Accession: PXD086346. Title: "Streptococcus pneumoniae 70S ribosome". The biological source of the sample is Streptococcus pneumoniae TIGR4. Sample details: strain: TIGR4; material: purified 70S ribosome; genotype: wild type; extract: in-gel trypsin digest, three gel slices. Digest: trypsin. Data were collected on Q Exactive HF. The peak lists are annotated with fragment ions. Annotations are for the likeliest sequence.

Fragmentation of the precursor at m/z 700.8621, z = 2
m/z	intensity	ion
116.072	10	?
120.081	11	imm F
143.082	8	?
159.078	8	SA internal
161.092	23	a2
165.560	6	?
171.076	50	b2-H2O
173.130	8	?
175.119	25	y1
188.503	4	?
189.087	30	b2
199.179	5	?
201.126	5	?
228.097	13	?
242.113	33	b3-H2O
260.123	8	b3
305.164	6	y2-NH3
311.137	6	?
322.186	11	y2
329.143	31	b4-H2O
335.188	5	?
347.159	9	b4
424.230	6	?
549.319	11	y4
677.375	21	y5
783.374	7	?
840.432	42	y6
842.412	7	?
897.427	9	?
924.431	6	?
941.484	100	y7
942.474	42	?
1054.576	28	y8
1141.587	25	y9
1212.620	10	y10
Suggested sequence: TSASITYQNLFR
Match confidence: confident
Calculated monoisotopic mass: 1399.7096 Da; Precursor error: +0.0 ppm; Backbone bonds with an ion: 9 of 11; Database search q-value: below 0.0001; Protein match: Protein translocase subunit SecA 1 (secA1, Q97PD6); Residues: 352-363; Taxon: Streptococcus pneumoniae; Neutral mass: 1399.710 Da